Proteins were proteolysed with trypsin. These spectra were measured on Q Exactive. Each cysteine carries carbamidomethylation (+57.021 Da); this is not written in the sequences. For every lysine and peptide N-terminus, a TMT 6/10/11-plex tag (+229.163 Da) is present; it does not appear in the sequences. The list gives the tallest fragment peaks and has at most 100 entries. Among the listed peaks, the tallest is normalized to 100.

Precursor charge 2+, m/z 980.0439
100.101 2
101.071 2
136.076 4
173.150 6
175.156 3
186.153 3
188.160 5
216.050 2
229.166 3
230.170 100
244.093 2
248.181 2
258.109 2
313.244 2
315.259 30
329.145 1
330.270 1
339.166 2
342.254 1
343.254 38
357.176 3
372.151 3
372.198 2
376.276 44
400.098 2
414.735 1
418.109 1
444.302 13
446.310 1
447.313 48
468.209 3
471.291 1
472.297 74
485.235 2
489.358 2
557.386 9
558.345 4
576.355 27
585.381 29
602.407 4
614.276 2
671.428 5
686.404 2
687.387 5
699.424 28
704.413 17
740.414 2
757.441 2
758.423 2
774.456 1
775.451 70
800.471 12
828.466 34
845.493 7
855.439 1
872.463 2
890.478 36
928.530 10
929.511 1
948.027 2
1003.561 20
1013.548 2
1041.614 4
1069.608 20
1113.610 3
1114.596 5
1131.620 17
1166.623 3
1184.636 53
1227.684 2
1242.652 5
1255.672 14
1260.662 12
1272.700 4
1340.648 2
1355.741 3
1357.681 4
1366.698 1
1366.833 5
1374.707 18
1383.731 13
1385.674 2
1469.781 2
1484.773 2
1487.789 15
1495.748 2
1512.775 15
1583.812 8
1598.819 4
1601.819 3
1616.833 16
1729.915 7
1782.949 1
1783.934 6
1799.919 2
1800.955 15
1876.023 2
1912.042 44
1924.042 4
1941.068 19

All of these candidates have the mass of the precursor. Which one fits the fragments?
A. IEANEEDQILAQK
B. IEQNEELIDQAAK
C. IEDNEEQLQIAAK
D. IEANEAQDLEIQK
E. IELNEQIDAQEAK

E, namely IELNEQIDAQEAK. Ion matches (b and y): 6 for A, 8 for B, 8 for C, 6 for D and 23 for E.

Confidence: 0.99
Assignments: immonium Q 101.07, whole tag 230.17, internal-NE 244.09, internal-EQ 258.11, a1+ 315.26, internal-AQE 329.15, internal-ELN-H2O 339.17, b1+ 343.25, internal-ELN 357.18, internal-NEQ 372.15, y1+ 376.28, a2+ 444.30, y2+ 447.31, b2+ 472.30, internal-LNEQ 485.24, a3+ 557.39, y3-H2O+ 558.35, y3+ 576.36, b3+ 585.38, a4+ 671.43, y4-H2O+ 686.40, y4-NH3+ 687.39, b4+ 699.42, y4+ 704.41, y5-H2O+ 757.44, y5-NH3+ 758.42, y5+ 775.45, a5+ 800.47, b5+ 828.47, y6-H2O+ 872.46, y6+ 890.48, y7+ 1003.56, a7+ 1041.61, b7+ 1069.61, y8-H2O+ 1113.61, y8-NH3+ 1114.60, y8+ 1131.62, b8-H2O+ 1166.62, b8+ 1184.64, a9+ 1227.68, y9-H2O+ 1242.65, b9+ 1255.67, y9+ 1260.66, a10+ 1355.74, y10-NH3+ 1357.68, b10-NH3+ 1366.70, y10+ 1374.71, b10+ 1383.73, y11-H2O+ 1469.78, a11+ 1484.77, y11+ 1487.79, b11-NH3+ 1495.75, b11+ 1512.78, b12+ 1583.81, y12-H2O+ 1598.82, y12+ 1616.83